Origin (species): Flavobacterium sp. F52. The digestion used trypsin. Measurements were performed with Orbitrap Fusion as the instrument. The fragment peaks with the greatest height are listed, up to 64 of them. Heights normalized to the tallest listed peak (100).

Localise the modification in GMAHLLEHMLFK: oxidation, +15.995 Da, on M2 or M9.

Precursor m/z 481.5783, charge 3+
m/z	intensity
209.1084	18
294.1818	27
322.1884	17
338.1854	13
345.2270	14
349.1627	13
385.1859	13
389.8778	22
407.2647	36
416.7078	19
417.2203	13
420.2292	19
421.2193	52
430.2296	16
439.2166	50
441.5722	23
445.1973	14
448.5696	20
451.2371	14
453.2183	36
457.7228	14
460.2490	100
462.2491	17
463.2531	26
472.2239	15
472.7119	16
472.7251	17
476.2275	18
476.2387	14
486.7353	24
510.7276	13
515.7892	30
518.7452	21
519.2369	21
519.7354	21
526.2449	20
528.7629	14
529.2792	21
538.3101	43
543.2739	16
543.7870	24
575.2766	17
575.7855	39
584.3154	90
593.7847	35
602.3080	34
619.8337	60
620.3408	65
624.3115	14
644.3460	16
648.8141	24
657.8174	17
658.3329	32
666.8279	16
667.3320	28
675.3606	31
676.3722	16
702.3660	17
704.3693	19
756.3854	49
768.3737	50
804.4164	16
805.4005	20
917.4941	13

With the modification at M2, the peptide reads GM[Oxidation]AHLLEHMLFK. The site that agrees with y9²⁺ at 584.3154, y10²⁺ at 619.8337 and b7 at 768.3737 is M2 and not M9.

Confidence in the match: almost certain, 99%
Peak annotations:
294.1818 y2
407.2647 y3
538.3101 y4
675.3606 y5
338.1854 y5²⁺
804.4164 y6
917.4941 y7
515.7892 y8²⁺
584.3154 y9²⁺
619.8337 y10²⁺
526.2449 b5
768.3737 b7
453.2183 b8²⁺
518.7452 b9²⁺
575.2766 b10²⁺
648.8141 b11²⁺
658.3329 y5-NH3
349.1627 b4-CH4SO
462.2491 b5-CH4SO
704.3693 b7-CH4SO
460.2490 precursor-CH4SO³⁺
322.1884 internal-AHL
620.3408 y10²⁺+i